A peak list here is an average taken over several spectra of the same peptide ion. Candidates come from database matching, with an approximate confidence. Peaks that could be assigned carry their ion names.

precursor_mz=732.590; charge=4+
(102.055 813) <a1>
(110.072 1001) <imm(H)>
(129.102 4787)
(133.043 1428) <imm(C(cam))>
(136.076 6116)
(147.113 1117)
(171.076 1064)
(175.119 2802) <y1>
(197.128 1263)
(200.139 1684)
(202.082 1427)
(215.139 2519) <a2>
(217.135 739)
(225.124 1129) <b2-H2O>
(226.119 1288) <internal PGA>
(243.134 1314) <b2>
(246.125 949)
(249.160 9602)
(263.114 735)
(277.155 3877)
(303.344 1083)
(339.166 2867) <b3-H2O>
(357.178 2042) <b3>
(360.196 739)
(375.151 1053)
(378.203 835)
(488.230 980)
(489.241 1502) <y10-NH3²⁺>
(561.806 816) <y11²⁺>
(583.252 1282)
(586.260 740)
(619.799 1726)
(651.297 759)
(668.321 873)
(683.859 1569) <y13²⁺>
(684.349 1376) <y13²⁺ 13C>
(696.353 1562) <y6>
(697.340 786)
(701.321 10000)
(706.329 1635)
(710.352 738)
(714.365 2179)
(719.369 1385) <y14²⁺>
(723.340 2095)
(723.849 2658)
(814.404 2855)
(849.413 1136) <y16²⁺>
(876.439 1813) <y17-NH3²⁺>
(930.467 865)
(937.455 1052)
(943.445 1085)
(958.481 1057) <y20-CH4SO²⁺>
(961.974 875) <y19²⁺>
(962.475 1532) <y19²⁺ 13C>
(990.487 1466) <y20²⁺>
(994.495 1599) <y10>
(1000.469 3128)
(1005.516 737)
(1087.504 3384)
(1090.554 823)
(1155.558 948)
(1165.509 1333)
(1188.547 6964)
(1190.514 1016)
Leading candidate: ELNIC[+57.0215]TGC[+57.0215]GPGAMEAPM[+15.9949]KGAAVGHAQQR (90%)
Molecular formula: C118H195N39O40S4; Intensity explained: 28%; Backbone bonds with an ion: 11 of 27; Protein match: Pyrimidine/purine nucleotide 5'-monophosphate nucleosidase (ppnN, P0ADR8); Residues the ladder does not order: E1-L2, I4-C8, P10-A12, M13-E14, P16-M17, G19-V22, G23-Q27

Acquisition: Source species: Escherichia coli. Dissociation method: HCD.